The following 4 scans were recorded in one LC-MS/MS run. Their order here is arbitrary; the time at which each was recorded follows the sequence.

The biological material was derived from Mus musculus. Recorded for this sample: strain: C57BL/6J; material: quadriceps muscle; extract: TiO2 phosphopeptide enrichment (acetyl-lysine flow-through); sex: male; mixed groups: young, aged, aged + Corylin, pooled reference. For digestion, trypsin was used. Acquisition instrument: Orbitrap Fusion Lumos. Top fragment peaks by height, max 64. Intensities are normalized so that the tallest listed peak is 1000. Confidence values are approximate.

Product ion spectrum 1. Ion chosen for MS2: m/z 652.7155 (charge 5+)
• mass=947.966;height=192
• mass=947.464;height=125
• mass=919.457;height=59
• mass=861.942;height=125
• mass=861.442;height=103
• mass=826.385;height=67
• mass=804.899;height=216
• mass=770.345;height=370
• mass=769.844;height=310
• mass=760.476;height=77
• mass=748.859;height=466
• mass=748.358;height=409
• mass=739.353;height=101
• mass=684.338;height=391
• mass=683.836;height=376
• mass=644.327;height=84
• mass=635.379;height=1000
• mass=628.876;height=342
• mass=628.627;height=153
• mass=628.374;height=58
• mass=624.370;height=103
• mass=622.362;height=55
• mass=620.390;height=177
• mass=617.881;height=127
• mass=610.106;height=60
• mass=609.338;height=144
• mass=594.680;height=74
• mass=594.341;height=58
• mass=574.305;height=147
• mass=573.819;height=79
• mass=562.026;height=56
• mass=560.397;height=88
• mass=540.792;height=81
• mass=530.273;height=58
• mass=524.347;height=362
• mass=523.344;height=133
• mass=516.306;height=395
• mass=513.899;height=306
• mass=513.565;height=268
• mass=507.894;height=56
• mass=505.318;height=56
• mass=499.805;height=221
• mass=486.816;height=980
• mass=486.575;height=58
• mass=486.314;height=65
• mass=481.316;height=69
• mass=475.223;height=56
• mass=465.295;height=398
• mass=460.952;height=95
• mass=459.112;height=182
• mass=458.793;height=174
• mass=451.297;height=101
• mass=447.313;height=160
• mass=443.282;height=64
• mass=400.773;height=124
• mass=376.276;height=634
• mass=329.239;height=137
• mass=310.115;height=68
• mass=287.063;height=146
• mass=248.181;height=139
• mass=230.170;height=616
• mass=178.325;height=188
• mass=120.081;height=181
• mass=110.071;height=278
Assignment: [TMT6plex]-VNK[TMT6plex]EC[Trioxidation]C[Methylthio]HGDLLEC[Methylthio]ADDRAELAK[TMT6plex] (prob. 0.90)
Identified fragments: imm. H (110.071), whole tag (230.170), internal HGD (310.115), b1 (329.239), y1 (376.276), b3^2 (400.773), b2 (443.282), y2 (447.313), y6^2 (458.793), internal C[Methylthio]HGD (459.112), b4^2 (465.295), b8^3 (475.223), b9^3 (513.565), b9^3 M+1 (513.899), y7^2 (516.306), b5^2 (540.792), y3 (560.397), y8^2 (573.819), y9^2 (609.338), y10^2 (683.836), y10^2 M+1 (684.338), y11-H2O^2 (739.353), y11^2 (748.358), y11^2 M+1 (748.859), y5 (760.476), b9^2 (769.844), b9^2 M+1 (770.345), y12^2 (804.899), b10^2 (826.385), y13^2 (861.442), y13^2 M+1 (861.942)
Eluted at 63.5 min

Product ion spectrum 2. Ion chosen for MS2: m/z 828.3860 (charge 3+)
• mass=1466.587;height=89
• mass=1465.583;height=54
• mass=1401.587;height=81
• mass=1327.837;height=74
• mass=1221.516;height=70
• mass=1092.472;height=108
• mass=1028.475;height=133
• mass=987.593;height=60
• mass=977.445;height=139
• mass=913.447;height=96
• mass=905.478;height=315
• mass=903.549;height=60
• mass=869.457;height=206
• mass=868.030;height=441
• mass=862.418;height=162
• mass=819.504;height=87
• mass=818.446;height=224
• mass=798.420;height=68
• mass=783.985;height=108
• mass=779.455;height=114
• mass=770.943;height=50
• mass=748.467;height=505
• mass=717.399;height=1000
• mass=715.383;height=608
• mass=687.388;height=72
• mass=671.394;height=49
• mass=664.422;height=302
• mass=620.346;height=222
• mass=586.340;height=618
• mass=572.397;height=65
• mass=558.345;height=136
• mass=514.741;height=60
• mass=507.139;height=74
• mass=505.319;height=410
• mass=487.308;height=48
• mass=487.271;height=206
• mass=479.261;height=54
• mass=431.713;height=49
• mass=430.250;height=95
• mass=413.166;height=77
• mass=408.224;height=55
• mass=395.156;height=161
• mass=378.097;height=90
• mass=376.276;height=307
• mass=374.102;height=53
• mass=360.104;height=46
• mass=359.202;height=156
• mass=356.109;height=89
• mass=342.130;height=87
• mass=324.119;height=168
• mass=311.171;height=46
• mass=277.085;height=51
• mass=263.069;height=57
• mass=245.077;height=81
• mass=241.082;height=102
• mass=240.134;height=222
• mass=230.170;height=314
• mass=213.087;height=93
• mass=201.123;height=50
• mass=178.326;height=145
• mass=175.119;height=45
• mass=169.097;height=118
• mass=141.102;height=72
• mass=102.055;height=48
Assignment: [TMT6plex]-EAGVEM[Oxidation]DDEEDLSTPN[Deamidated]EK[TMT6plex] (prob. 0.99)
Identified fragments: imm. E (102.055), internal LS (201.123), internal PN[Deamidated] (213.087), whole tag (230.170), internal DE (245.077), internal M[Oxidation]D (263.069), internal EM[Oxidation] (277.085), internal PN[Deamidated]E-H2O (324.119), internal PN[Deamidated]E (342.130), y4^2 (359.202), internal DDE (360.104), y1 (376.276), internal M[Oxidation]DD (378.097), b2 (430.250), b3 (487.271), y2-H2O (487.308), y2 (505.319), internal EM[Oxidation]DD (507.139), a4 (558.345), b4 (586.340), y3 (620.346), a5 (687.388), b5 (715.383), y4 (717.399), b6-CH4SO (798.420), y5 (818.446), b6 (862.418), y6 (905.478), b7-CH4SO (913.447), b7 (977.445), b8-CH4SO (1028.475), b8 (1092.472), b9 (1221.516), b11-CH4SO (1401.587), b11 (1465.583), b11 M+1 (1466.587)
Eluted at 39.7 min

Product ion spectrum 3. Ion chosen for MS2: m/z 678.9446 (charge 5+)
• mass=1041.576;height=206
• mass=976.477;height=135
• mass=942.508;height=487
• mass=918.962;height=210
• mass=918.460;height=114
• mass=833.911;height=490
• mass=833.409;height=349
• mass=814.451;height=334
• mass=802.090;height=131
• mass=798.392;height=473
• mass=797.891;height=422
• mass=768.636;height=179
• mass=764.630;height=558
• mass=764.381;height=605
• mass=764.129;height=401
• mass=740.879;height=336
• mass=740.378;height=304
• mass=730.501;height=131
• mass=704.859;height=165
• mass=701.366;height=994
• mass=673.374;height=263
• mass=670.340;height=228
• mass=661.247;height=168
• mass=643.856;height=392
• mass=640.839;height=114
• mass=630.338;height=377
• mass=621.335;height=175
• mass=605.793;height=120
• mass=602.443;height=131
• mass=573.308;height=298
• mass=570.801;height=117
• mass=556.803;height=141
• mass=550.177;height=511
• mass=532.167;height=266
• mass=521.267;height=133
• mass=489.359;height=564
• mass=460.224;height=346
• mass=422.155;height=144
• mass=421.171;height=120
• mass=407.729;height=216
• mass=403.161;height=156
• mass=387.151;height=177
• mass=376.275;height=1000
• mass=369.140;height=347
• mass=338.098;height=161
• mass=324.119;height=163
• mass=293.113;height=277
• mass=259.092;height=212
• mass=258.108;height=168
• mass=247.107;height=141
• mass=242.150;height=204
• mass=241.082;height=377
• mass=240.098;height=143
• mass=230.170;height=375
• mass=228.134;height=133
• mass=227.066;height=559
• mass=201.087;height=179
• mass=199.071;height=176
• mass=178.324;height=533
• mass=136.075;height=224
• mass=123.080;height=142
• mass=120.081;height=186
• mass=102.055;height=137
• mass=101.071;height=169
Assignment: [TMT6plex]-N[Deamidated]DLQLQVQAEADGLADAEERC[Methylthio]DQLIK[TMT6plex] (prob. 0.98)
Identified fragments: imm. Q (101.071), imm. E (102.055), whole tag (230.170), internal GLA (242.150), internal ADA (258.108), y1 (376.275), internal AEAD (387.151), b2 (460.224), y2 (489.359), internal ERC[Methylthio]D (550.177), b3 (573.308), y3 (602.443), a4 (673.374), b4 (701.366), y9^2 (704.859), y4 (730.501), y10^2 (740.378), y10^2 M+1 (740.879), y11^2 (797.891), y11^2 M+1 (798.392), b5 (814.451), y12^2 (833.409), y12^2 M+1 (833.911), y14^2 (918.460), y14^2 M+1 (918.962), b6 (942.508), b7 (1041.576)
Eluted at 81.9 min

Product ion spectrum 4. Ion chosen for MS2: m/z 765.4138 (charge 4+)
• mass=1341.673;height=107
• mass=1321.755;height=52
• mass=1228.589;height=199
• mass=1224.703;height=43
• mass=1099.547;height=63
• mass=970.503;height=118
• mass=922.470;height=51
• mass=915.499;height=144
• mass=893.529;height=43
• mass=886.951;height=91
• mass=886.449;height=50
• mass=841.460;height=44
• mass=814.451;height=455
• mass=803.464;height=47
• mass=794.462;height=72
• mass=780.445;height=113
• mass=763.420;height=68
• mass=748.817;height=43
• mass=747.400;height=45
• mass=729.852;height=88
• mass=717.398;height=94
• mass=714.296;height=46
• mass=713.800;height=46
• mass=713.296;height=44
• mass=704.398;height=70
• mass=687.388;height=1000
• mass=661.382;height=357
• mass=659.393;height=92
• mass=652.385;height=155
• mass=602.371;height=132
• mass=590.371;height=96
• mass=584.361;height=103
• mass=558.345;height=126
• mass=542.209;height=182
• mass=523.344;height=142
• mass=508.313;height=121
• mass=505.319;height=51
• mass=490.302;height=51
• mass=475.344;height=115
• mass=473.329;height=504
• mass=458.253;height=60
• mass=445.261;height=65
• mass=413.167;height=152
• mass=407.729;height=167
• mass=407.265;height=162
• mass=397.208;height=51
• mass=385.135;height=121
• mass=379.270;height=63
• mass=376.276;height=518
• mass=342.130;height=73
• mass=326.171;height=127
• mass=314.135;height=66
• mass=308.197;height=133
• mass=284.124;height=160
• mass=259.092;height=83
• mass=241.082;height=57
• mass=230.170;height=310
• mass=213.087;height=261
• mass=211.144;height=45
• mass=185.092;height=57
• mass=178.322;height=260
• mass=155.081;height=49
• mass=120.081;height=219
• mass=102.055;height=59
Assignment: [TMT6plex]-GTGLQ[Deamidated]PGEEELPDIAPPLVTPDEPK[TMT6plex] (prob. 0.99)
Identified fragments: imm. E (102.055), internal PG (155.081), internal PD-CO (185.092), internal LP (211.144), internal PD (213.087), whole tag (230.170), internal EE-H2O (241.082), internal EE (259.092), internal Q[Deamidated]PG (284.124), internal PPL (308.197), internal TPD (314.135), internal LPD (326.171), internal PDE (342.130), y1 (376.276), internal GLQ[Deamidated]P (397.208), internal PPLV (407.265), y5^2 (407.729), internal Q[Deamidated]PGE (413.167), b3 (445.261), y6^2 (458.253), y2 (473.329), internal PPLVT (508.313), internal PGEEE (542.209), b4 (558.345), y3-H2O (584.361), y3 (602.371), a5 (659.393), y10^2 (661.382), b5 (687.388), y4 (717.398), y5 (814.451), b7 (841.460), y6 (915.499), b8 (970.503), b9 (1099.547), y9 (1224.703), b10 (1228.589), y10 (1321.755), b11 (1341.673)
Eluted at 70.7 min